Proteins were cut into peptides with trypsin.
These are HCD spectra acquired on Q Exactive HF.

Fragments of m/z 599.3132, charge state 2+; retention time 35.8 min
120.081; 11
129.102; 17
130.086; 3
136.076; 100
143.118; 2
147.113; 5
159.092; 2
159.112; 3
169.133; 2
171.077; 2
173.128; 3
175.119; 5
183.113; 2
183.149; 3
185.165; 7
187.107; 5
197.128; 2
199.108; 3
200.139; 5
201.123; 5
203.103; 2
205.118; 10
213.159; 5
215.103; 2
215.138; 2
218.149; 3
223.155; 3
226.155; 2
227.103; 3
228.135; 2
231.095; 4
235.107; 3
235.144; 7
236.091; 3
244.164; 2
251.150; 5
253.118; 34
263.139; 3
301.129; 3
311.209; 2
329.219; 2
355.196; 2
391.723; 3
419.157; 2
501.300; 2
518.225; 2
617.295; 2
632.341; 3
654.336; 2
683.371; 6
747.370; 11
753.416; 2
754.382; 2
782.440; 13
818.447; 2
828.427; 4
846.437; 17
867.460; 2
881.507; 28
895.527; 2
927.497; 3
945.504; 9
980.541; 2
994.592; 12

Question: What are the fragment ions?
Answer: [(136.076, "imm(Y)"), (253.118, "y2"), (846.437, "b8"), (747.370, "b7"), (945.504, "b9"), (235.144, "VY-CO internal"), (201.123, "TV internal"), (187.107, "DV-CO internal"), (828.427, "b8-H2O"), (632.341, "b6"), (263.139, "VY internal"), (927.497, "b9-H2O"), (235.107, "y2-H2O"), (173.128, "TV-CO internal"), (501.300, "b5"), (183.113, "TV-H2O internal"), (419.157, "TAMD internal"), (818.447, "a8"), (329.219, "b3"), (215.103, "DV internal"), (311.209, "b3-H2O")]

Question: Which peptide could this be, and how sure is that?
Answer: KTVTAMDVVYA
Confidence: 99%
Also possible: none

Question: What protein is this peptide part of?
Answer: Histone H4 (H4c1, P62806), residues 80 to 90; number of other genes with the same peptide: 1.